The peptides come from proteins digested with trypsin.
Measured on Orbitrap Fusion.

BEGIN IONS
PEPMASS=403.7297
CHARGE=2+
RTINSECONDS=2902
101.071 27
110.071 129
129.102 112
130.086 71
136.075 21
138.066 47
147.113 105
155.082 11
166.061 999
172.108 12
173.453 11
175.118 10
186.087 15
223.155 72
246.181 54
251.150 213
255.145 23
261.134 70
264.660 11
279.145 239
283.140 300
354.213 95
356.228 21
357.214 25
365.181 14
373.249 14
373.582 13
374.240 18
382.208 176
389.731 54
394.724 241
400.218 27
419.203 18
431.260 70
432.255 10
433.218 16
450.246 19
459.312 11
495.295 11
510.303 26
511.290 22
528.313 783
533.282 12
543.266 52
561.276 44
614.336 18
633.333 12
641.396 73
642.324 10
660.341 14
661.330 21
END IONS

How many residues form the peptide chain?
It contains 7 residues.

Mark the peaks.
Q immonium at 101.07; H immonium at 110.07; y1-H2O at 129.10; y1-NH3 at 130.09; a1 at 138.07; y1 at 147.11; int PG at 155.08; b1 at 166.06; int GQ at 186.09; y2 at 246.18; a2 at 251.15; b2-H2O at 261.13; y5++ at 264.66; b2 at 279.15; int PGQ at 283.14; y3-H2O at 356.23; y3-NH3 at 357.21; y3 at 374.24; int PGQV at 382.21; parent-H2O++ at 394.72; y4 at 431.26; b4 at 433.22; y5-NH3 at 511.29; y5 at 528.31; a5 at 533.28; b5-H2O at 543.27; b5 at 561.28; y6 at 641.40; b6 at 660.34

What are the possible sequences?
(fo)-HLPGQVK (90%)

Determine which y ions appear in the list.
y1, y2, y3, y4, y5 and y6.

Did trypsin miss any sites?
There are none.

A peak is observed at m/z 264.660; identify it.
The peak at m/z 264.660 is y5++: the last 5 residues (PGQVK), charge 2+.